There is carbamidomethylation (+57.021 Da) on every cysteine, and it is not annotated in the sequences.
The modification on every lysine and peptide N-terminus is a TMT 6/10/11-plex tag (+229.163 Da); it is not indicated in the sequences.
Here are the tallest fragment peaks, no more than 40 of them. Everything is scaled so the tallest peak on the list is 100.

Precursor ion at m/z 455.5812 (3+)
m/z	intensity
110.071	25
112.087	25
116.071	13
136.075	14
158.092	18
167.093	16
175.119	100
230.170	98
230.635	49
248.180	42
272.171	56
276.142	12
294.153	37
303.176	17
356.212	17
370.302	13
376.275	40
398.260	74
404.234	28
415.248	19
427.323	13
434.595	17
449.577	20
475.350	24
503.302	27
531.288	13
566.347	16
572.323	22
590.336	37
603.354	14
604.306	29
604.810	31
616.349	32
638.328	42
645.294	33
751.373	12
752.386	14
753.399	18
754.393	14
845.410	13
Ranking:
  SSVSLSDRER 0.99
Monoisotopic mass: 1363.7258 Da
Share of listed intensity explained: 42%
Backbone bonds with an ion: 6 of 9
Protein match: LuxR family transcriptional regulator (D0Y83_10435, A0A3T1CIP9)
Residues: 170-179
Protein's organism: Qipengyuania flava
Observed mass: 1363.722 Da
Interpreted peaks: y1 at 175.119, y3 2+ at 230.635, b2 at 404.234, b3 at 503.302, b4 at 590.336, b8 2+ at 531.288, y1-NH3 at 158.092, y5-NH3 at 645.294, y7-NH3 at 845.410, b4-H2O at 572.323, precursor-H2O 3+ at 449.577, immonium R-NH3 at 112.087, whole tag at 230.170

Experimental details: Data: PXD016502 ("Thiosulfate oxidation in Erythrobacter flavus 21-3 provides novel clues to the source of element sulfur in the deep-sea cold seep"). Biological source: Qipengyuania flava. Conditions of this sample: strain: 21-3; genome: CP032228; material: cells; genotype: wild type; medium: 2216E marine broth in artificial seawater. Cleaved with trypsin. Fragmentation was carried out by HCD, with Q Exactive Plus as the instrument.